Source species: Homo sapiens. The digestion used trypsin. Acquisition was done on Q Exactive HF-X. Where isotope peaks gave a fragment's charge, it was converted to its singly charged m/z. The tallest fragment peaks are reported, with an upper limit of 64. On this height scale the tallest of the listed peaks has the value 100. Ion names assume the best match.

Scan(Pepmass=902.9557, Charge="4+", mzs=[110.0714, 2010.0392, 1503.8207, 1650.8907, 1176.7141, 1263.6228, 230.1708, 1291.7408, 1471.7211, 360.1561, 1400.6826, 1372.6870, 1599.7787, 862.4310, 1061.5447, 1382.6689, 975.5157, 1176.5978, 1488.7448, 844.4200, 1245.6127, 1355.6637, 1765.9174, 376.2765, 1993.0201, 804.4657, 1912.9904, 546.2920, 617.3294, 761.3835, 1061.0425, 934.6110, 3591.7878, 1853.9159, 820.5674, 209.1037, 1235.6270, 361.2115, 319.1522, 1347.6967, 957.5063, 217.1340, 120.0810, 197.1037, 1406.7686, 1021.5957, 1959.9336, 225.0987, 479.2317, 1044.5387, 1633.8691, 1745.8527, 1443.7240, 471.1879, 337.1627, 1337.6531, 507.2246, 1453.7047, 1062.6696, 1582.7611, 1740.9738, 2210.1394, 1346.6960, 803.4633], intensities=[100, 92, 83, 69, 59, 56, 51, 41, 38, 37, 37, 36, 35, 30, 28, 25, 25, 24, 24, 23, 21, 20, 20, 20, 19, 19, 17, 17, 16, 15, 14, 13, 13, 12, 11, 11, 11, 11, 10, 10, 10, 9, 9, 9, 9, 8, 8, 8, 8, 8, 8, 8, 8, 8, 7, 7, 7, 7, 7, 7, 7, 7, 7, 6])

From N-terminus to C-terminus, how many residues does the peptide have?
Number of residues: 27.

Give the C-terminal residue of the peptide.
K (lysine).

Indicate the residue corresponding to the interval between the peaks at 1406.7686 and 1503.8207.
A difference of 97.0521 is observed; it matches proline (P), residue mass 97.0528.

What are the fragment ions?
110.0714	immonium H
120.0810	immonium F
197.1037	int(SH-CO)
209.1037	int(HA)
225.0987	int(SH)
230.1708	cleaved tag
337.1627	int(HAQ)
360.1561	int(PFD)
361.2115	b1
376.2765	y1
507.2246	int(PFDF)
546.2920	b3
617.3294	b4
761.3835	b6
820.5674	y3
844.4200	b7-H2O
862.4310	b7
934.6110	y4
957.5063	b8-H2O
975.5157	b8
1044.5387	b9-H2O
1061.0425	y14-NH3 2+
1061.5447	y14-NH3 2+ M+1
1062.6696	y5
1176.5978	b10
1176.7141	y6
1235.6270	a11
1245.6127	b11-H2O
1263.6228	b11
1291.7408	y7
1372.6870	a12
1382.6689	b12-H2O
1400.6826	b12
1406.7686	y8
1443.7240	a13
1453.7047	b13-H2O
1471.7211	b13
1503.8207	y9
1582.7611	b14-NH3
1599.7787	b14
1633.8691	y10-NH3
1650.8907	y10
1765.9174	y11
1912.9904	y12
1993.0201	y13-NH3
2010.0392	y13

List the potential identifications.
{"[+229.1629]-MGQAGSTISNSHAQPFDFPDDNQNSK[+229.1629]K[+229.1629]": 0.99}

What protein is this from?
Gap junction alpha-1 protein (GJA1, P17302), residues 320 to 346.

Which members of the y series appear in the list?
y1, y3, y4, y5, y6, y7, y8, y9, y10, y11, y12 and y13.

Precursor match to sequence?
The calculated m/z equals 902.9556; accordingly, the error equals +0.1 ppm.